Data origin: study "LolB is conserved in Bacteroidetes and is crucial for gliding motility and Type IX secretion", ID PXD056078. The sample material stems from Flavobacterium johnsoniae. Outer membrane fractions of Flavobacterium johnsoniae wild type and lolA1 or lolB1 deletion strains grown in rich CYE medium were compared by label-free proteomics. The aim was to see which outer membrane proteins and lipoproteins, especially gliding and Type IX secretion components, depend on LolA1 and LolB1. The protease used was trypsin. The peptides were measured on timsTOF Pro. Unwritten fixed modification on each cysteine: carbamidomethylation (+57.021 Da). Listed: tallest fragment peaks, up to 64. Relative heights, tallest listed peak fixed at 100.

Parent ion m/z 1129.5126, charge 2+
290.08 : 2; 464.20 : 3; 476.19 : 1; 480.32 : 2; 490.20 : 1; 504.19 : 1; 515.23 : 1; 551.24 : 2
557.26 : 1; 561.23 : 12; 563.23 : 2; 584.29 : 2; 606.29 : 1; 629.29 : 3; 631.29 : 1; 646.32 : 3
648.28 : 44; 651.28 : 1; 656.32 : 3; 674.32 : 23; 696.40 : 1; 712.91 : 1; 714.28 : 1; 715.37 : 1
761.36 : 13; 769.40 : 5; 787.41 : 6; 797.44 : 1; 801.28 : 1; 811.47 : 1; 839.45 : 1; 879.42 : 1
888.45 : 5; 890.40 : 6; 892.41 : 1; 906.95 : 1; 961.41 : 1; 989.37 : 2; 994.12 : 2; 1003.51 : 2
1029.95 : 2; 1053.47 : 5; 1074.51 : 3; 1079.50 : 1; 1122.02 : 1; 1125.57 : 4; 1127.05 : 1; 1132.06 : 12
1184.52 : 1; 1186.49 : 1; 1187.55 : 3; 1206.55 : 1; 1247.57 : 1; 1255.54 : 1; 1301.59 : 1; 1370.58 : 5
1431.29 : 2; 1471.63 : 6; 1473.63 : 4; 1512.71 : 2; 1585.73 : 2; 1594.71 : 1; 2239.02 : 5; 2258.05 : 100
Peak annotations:
464.20,y4
551.24,y5
648.28,y6
761.36,y7
890.40,y8
1053.47,y9
1184.52,y10
1255.54,y11
1370.58,y12
1471.63,y13
490.20,b4
561.23,b5
674.32,b6
787.41,b7
888.45,b8
1074.51,b10
656.32,b6-18
769.40,b7-18
1187.55,b11-18
Peptide: SLCEAILTDAMYELPSSDDK 99%
Molecular formula: C95H152N22O37S2 | Mass error: -1.0 ppm | From protein: ATP-dependent Clp protease ATP-binding subunit ClpX (clpX, A0A1J7BT48) | Organism: Flavobacterium johnsoniae | Measured neutral mass: 2257.011 Da | Stretches of unproven order: S1-E4, S17-K20